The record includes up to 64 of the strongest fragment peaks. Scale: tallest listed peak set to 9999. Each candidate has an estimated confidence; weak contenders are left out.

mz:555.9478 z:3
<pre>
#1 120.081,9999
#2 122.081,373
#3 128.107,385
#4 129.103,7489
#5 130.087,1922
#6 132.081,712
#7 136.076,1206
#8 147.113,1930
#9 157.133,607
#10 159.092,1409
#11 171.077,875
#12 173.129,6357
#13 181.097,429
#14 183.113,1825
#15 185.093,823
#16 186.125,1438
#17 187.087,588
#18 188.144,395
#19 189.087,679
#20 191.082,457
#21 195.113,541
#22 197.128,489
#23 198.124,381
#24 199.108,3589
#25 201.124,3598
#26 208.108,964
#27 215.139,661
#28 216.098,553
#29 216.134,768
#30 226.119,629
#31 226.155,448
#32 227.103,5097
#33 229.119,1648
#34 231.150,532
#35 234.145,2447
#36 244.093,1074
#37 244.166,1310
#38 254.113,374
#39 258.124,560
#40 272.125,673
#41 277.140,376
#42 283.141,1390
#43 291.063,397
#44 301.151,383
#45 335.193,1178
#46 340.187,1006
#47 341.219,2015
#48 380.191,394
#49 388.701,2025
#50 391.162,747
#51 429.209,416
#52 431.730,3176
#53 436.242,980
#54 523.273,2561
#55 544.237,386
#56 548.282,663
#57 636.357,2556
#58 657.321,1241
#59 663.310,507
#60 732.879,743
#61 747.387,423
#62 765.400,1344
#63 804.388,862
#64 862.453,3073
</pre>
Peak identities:
- 147.113: y1 +K
- 234.145: y2 +S
- 335.193: y3 +T
- 436.242: y4 +T
- 523.273: y5 +S
- 636.357: y6 +I
- 765.400: y7 +E
- 862.453: y8 +P
- 431.730: y8++
- 229.119: b2 +LD
- 657.321: b6
- 804.388: b7 +F
- 129.103: y1-H2O
- 130.087: y1-NH3
- 216.134: y2-H2O
- 747.387: y7-H2O
- 199.108: b4-NH3++
- 201.124: a2
- 171.077: int. ST-H2O
- 186.125: int. GK
- 189.087: int. ST
- 216.098: int. NE-CO
- 227.103: int. PE
- 244.093: int. NE
- 301.151: int. DGK
- 340.187: int. PEI
- 391.162: int. NEF
- 429.209: int. GKNE
- 120.081: imm F
Candidates:
  LDGKNEFPEISTTSK (prob. 0.99)
Modified residues: none; Calculated mass: 1664.8257 Da; Precursor mass error: -2.5 ppm; Share of listed intensity explained: 66%; Bonds covered: 10 of 14; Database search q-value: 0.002; Measured neutral mass: 1664.822 Da; Order taken from the database: L1-D2, G3-E6

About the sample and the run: Proteolysis: trypsin. Fragmentation type: HCD.